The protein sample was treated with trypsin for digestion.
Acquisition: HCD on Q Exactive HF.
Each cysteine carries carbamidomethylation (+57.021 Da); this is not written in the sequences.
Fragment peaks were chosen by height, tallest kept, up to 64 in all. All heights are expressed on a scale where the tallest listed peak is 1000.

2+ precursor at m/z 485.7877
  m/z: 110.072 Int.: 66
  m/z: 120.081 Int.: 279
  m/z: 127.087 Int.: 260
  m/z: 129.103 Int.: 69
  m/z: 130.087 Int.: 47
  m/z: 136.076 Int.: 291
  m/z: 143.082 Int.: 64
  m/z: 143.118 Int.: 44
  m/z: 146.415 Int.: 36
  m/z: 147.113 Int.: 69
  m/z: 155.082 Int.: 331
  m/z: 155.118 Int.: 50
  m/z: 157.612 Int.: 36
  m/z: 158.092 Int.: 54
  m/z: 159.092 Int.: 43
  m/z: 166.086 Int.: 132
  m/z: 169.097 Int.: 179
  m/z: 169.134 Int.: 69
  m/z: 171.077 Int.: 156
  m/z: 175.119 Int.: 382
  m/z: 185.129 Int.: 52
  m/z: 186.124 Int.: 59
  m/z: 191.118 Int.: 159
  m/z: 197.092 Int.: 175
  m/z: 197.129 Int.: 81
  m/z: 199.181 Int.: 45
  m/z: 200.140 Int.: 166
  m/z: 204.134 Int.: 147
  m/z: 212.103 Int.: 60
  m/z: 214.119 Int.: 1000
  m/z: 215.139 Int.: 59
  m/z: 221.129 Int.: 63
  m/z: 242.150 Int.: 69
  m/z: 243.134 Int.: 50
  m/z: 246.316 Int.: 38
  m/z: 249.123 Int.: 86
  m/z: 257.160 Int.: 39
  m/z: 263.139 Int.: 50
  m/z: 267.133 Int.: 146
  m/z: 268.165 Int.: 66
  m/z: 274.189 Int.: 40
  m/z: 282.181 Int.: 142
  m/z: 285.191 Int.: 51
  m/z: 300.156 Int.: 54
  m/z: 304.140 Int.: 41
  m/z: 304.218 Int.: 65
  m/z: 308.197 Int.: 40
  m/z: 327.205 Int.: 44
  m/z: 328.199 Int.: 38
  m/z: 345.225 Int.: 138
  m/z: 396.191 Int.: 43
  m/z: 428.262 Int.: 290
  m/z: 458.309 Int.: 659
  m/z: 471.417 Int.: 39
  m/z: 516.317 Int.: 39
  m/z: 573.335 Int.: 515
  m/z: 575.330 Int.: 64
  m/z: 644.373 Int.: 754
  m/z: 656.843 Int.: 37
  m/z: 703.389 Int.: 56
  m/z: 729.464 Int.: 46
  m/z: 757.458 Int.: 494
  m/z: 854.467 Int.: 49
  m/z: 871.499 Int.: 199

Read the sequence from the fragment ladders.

With a charge of 2+, the precursor at m/z 485.7877 amounts to 969.561 Da as a neutral molecule.

With water plus a proton (19.018) as the starting point, the y ladder from the C-terminus reads:
y1 175.119: +156.101 = R
y2 274.189: +99.070 = V
y3 345.225: +71.036 = A
y4 458.309: +113.084 = L/I
y5 573.335: +115.026 = D
y6 644.373: +71.038 = A
y7 757.458: +113.085 = L/I
y8 871.499: +114.041 = N
Subtracting the last y ion from MH+: 99.07 = V

b ladder from the N-terminus, baseline proton = 1.007:
b2 214.119: +213.112 = a gap that fits G + R, or N + V (order open)
b3 327.205: +113.086 = L/I

The matching peptide is VNIADLAVR; 969.561 Da is its calculated mass. Caveat: nothing in these steps tells L from I.

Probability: 99%
Interpreted peaks: {"y1": 175.119, "y2": 274.189, "y3": 345.225, "y4": 458.309, "y5": 573.335, "y6": 644.373, "y7": 757.458, "y8": 871.499, "b2": 214.119, "b3": 327.205, "y1-NH3": 158.092, "y2-NH3": 257.160, "y3-NH3": 328.199, "y8-NH3": 854.467, "b2-NH3": 197.092, "a2": 186.124, "internal IA": 185.129, "internal IAD": 300.156}